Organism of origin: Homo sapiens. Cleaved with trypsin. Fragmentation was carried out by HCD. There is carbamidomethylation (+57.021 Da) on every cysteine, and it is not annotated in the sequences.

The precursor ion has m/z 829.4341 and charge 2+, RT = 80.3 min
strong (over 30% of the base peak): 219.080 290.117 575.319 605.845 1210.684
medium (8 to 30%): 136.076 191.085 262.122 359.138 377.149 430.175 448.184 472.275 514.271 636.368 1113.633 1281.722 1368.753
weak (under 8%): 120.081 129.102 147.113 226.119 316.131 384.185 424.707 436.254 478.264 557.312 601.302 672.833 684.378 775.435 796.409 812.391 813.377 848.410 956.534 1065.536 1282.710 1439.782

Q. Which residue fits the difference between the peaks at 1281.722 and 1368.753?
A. Observed 87.031, residue mass 87.032, matched to serine (S).

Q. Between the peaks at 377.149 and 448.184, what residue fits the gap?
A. The gap amounts to 71.035; the matching residue is alanine (A) at residue mass 71.037.

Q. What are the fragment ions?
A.
147.113: y1 +K
478.264: y4 +PFS
575.319: y5 +P
775.435: y7 +SL
1113.633: y10 +PQI
1210.684: y11 +P
605.845: y11^2
1281.722: y12 +A
1368.753: y13 +S
1439.782: y14 +A
219.080: b2 +M[+15.9949]A
290.117: b3 +A
377.149: b4 +S
448.184: b5 +A
129.102: y1-H2O
436.254: y8-NH3^2
226.119: b3-CH4SO
359.138: b4-H2O
384.185: b5-CH4SO
430.175: b5-H2O
1065.536: b11-H2O
191.085: a2
262.122: a3
636.368: internal-PPQISL
120.081: immonium F

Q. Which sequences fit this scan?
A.
* M[+15.9949]AASAPPQISLPPFSK (99%)